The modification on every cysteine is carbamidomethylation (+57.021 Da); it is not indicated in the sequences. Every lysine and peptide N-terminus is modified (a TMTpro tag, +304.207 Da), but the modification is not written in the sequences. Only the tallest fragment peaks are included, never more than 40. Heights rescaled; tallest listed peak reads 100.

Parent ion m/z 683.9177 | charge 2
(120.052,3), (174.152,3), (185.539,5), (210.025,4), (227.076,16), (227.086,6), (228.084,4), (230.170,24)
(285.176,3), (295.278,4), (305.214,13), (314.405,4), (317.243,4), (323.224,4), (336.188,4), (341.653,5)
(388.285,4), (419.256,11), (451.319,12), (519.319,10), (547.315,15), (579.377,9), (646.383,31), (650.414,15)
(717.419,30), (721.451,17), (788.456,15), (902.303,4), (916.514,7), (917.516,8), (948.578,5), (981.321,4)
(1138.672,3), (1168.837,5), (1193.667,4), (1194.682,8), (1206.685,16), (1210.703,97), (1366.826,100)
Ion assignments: p at 1366.826 | b4 at 646.383 | b5 at 717.419 | y4 at 721.451 | b3 at 547.315 | b6 at 788.456 | y3 at 650.414 | intact tag at 305.214 | y1 at 451.319 | b1 at 419.256 | a3 at 519.319 | y2 at 579.377 | b7 at 916.514 | y7 at 948.578
Top candidate: NGAVAAQK (0.99)
Mods: only the fixed ones; Molecular formula: C47[13C]14H105N13[15N]4O17; Precursor mass error: -1.2 ppm; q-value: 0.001; Measured neutral mass: 1365.821 Da; Order not fixed by the main ion series: G2-A3

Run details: Digestion was done with trypsin. These spectra were measured on Orbitrap Exploris 480. Fragment m/z values are singly charged equivalents where a charge could be assigned, and as recorded otherwise.